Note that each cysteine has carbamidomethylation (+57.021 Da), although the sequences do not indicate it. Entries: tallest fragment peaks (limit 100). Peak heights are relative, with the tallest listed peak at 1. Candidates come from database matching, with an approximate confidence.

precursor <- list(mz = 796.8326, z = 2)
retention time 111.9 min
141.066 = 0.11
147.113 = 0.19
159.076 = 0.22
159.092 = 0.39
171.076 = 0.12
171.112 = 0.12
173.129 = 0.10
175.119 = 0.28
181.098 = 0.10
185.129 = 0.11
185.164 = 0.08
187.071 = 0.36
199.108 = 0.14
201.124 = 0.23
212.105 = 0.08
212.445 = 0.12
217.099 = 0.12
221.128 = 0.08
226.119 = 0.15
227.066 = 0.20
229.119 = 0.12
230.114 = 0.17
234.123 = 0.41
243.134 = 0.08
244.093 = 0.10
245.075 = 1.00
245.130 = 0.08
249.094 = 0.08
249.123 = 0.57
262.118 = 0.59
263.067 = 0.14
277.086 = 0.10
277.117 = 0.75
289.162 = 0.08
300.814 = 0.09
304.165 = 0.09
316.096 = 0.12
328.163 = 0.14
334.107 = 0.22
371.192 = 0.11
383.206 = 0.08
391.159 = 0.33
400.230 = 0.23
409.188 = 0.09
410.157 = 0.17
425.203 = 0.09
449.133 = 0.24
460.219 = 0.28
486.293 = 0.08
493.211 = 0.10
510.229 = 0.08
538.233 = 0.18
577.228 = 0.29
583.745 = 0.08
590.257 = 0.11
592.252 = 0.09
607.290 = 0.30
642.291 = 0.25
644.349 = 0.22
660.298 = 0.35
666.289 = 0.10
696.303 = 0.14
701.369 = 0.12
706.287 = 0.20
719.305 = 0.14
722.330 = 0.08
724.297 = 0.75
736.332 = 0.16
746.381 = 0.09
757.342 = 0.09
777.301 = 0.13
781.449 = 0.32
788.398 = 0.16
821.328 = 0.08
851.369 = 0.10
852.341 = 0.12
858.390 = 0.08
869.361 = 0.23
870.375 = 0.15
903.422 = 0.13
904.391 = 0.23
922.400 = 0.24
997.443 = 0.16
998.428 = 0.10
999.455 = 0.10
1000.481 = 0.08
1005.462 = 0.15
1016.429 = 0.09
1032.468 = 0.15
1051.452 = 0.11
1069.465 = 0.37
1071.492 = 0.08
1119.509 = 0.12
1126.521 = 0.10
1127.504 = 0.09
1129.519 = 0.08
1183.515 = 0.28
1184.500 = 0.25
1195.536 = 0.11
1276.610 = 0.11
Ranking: {"GEM[Oxidation]DKFPTFNFED": "very high, 99%"}
Chemical formula: C71H97N15O25S; Error: +0.4 ppm; Share of listed intensity explained: 43%; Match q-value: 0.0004; From protein: ATP synthase peripheral stalk subunit F6, mitochondrial (Atp5pf, P21571); Observed mass: 1591.651 Da; Cleavage: one end was not made by the enzyme
Interpreted peaks:
- 410.157: y_3
- 869.361: y_7
- 1016.429: y_8
- 187.071: b_2
- 334.107: b_3
- 449.133: b_4
- 577.228: b_5
- 724.297: b_6
- 922.400: b_8
- 1069.465: b_9
- 1183.515: b_10
- 592.252: b_10²⁺
- 245.075: y_2-H2O
- 851.369: y_7-H2O
- 852.341: y_7-NH3
- 998.428: y_8-H2O
- 1126.521: y_9-H2O
- 1127.504: y_9-NH3
- 316.096: b_3-H2O
- 660.298: b_6-CH4SO
- 706.287: b_6-H2O
- 904.391: b_8-H2O
- 1005.462: b_9-CH4SO
- 1051.452: b_9-H2O
- 1119.509: b_10-CH4SO
- 583.745: b_10-NH3²⁺
- 159.076: a_2
- 696.303: a_6
- 391.159: int NFE
- 409.188: int FNF
- 460.219: int PTFN
- 538.233: int M[Oxidation]DKF
- 607.290: int PTFNF
- 736.332: int PTFNFE

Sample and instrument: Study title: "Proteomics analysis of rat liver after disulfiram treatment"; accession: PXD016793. The biological material was derived from Rattus norvegicus. The sample: strain: Sprague-Dawley; material: liver; treatment: none (standard diet alone); dose: 0 mg/kg body weight; medium: standard diet; time: 12 weeks. The digestion used trypsin. Recorded with HCD fragmentation (instrument: Q Exactive).